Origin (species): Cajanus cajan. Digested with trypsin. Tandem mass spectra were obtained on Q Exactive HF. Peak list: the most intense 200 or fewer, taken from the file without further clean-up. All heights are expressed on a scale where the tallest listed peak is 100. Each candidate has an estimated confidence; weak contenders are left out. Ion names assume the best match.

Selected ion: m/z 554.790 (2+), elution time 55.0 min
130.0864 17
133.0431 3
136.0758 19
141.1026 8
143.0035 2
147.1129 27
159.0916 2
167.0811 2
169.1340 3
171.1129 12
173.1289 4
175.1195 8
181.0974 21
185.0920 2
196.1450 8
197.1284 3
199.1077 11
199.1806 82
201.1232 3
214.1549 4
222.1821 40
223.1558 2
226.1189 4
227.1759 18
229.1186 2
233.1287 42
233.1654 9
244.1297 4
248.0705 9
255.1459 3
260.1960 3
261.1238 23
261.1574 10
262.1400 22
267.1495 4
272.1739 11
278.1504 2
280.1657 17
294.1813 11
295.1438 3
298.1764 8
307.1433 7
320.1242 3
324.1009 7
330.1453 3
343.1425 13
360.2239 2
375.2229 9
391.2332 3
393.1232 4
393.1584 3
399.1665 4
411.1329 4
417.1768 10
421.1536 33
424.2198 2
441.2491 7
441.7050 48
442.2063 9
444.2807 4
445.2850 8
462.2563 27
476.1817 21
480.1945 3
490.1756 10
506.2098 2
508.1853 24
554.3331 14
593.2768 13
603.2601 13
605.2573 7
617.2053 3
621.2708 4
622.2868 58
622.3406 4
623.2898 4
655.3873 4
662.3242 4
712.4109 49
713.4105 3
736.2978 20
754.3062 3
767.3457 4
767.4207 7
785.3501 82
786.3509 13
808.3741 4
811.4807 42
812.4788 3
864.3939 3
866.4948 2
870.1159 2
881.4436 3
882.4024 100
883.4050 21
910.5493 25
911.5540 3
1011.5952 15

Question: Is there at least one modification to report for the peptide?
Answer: Yes: carbamidomethylation on C5.

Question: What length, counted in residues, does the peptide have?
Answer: A total of 9 residues.

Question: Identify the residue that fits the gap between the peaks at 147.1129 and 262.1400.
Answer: The two peaks differ by 115.0271; this matches aspartate (D), residue mass 115.0269.

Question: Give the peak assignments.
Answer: [(130.09, "y1-NH3"), (133.04, "imm. C(cam)"), (136.08, "imm. Y"), (147.11, "y1"), (173.13, "internal SI-CO"), (199.18, "a2"), (201.12, "internal SI"), (227.18, "b2"), (229.12, "internal ID"), (233.13, "internal PY-CO"), (244.13, "y2-H2O"), (248.07, "internal C(cam)S"), (261.12, "internal PY"), (262.14, "y2"), (324.10, "internal YC(cam)"), (375.22, "y3"), (393.12, "internal YC(cam)S-H2O"), (411.13, "internal YC(cam)S"), (421.15, "internal PYC(cam)"), (441.71, "y7++"), (442.21, "y7++ M+1"), (462.26, "y4"), (476.18, "internal C(cam)SID"), (508.19, "internal PYC(cam)S"), (605.26, "y5-NH3"), (621.27, "internal PYC(cam)SI"), (622.29, "y5"), (623.29, "y5 M+1"), (736.30, "internal PYC(cam)SID"), (767.35, "y6-H2O"), (785.35, "y6"), (786.35, "y6 M+1"), (864.39, "y7-H2O"), (882.40, "y7"), (883.41, "y7 M+1")]

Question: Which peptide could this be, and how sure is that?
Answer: ILPYC(cam)SIDK
Confidence in the match: 0.99
Also possible: none found